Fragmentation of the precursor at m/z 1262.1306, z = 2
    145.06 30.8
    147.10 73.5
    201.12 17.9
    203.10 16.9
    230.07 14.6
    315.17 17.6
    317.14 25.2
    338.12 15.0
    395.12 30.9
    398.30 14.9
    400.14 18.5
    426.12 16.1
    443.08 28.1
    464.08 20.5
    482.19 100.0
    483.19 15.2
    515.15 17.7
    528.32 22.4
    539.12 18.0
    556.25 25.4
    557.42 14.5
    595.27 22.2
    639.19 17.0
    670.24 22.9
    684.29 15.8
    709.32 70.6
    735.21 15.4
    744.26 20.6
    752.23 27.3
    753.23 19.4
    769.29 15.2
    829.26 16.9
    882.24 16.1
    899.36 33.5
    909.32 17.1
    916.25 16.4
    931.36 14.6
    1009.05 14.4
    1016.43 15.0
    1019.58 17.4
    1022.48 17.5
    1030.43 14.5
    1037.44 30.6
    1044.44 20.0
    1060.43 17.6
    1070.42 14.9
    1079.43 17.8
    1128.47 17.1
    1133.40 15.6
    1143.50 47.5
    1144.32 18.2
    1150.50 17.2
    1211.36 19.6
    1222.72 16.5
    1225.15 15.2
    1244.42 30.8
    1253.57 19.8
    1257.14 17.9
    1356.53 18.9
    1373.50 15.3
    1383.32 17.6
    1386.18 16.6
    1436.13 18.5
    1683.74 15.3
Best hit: LANSGINVM(ox)QVTELQSINISGN(deam)GF (0.85)
PTMs: oxidation on M9 and deamidation on N22
Theoretical neutral mass: 2522.2323 Da
Matched intensity: 50%
Backbone bonds with an ion: 16 of 23
Source protein: Transcription factor Sp1 (Sp1, O89090)
Residues: 761-784
Peak labels:
y3 338.12
y4 395.12
b5-NH3 426.12
b5 443.08
y5-H2O 464.08
y5 482.19
y5+i 483.19
a6 528.32
b6 556.25
y6 595.27
b7 670.24
y7 709.32
b8 769.29
b9-NH3 899.36
y9 909.32
b9 916.25
a10 1016.43
y10 1037.44
b10 1044.44
y11-NH3 1133.40
b11 1143.50
b11+i 1144.32
y11 1150.50
b12 1244.42
b13-NH3 1356.53
b13 1373.50
b16-H2O 1683.74

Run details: The sample is from Mus musculus. The sample was digested using trypsin. MS instrument: Orbitrap Fusion Lumos | fragmentation: HCD. Fragments were measured at unit resolution, so match them within 0.5 m/z.